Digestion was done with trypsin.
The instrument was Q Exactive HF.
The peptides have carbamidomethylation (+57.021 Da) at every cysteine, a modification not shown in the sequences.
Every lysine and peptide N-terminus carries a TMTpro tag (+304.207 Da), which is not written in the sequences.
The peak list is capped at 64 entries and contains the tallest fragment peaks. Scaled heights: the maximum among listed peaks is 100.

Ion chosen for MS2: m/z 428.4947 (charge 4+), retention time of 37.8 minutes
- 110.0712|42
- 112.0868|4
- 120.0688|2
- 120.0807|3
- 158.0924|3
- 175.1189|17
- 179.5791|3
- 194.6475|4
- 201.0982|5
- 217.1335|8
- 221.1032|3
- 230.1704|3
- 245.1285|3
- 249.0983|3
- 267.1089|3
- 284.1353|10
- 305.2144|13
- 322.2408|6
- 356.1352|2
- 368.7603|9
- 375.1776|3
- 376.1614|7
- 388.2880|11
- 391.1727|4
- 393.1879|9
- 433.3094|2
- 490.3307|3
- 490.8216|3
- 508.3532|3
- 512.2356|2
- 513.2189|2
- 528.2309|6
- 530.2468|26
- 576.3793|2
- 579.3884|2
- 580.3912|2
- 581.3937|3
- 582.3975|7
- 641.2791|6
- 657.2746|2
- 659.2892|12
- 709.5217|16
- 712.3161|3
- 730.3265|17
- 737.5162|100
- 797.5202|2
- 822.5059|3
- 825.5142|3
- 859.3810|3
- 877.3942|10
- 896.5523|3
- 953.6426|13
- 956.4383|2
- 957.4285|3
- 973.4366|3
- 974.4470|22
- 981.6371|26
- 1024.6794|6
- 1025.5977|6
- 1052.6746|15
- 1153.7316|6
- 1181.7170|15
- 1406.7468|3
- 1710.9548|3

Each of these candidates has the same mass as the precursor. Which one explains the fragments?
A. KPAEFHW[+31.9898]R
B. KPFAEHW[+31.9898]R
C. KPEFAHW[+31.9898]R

Chosen: B (KPFAEHW[+31.9898]R). The b and y ions that match come to 7 for A, 11 for B and 8 for C.

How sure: 90%
Fragment matches: {"110.0712": "immonium H", "112.0868": "immonium R-NH3", "120.0807": "immonium F", "158.0924": "y1-NH3", "175.1189": "y1", "217.1335": "PF-CO internal", "245.1285": "PF internal", "249.0983": "EH-H2O internal", "267.1089": "EH internal", "305.2144": "tag ion", "356.1352": "HW[+31.9898] internal", "375.1776": "y2-H2O", "376.1614": "y2-NH3", "393.1879": "y2", "512.2356": "y3-H2O", "513.2189": "y3-NH3", "530.2468": "y3", "641.2791": "y4-H2O", "659.2892": "y4", "709.5217": "a1", "712.3161": "y5-H2O", "730.3265": "y5", "737.5162": "b1", "859.3810": "y6-H2O", "877.3942": "y6", "953.6426": "a3", "956.4383": "y7-H2O", "957.4285": "y7-NH3", "974.4470": "y7", "981.6371": "b3", "1024.6794": "a4", "1052.6746": "b4", "1181.7170": "b5", "1710.9548": "precursor"}